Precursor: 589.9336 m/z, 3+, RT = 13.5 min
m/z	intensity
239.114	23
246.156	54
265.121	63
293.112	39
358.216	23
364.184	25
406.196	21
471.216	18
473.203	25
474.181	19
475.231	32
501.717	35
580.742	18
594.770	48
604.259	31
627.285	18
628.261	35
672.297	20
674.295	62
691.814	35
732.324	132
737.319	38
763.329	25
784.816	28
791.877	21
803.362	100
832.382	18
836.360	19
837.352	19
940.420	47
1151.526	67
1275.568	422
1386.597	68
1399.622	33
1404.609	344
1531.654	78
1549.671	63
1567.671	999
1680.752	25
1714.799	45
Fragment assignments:
246.156  y2 +AR
604.259  y5 +END
732.324  y7 +GA
803.362  y8 +A
940.420  y9 +H
594.770  y11++ +FT
1275.568  y12 +S
1404.609  y13 +E
1567.671  y14 +Y
1680.752  y15 +I
364.184  b3 +SIY
1386.597  y13-H2O
1549.671  y14-H2O
239.114  int. TH
293.112  int. YE
406.196  int. IYE
Suggested sequence: SIYESFTHAGAENDAR
Chance of being right: 99%
Other possibilities: n/a
Mods: none; Molecular formula: C75H110N22O28; Theoretical neutral mass: 1766.7860 Da; Mass error: -4.0 ppm; Measured neutral mass: 1766.779 Da

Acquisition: The sample was obtained from Akkermansia muciniphila ATCC BAA-835. Sample conditions: strain: ATCC BAA-835; treatment: monoculture; medium: BHI base medium; material: cell pellet; time: 24 h. Protein digestion was performed with trypsin. Note that the instrument was timsTOF Pro.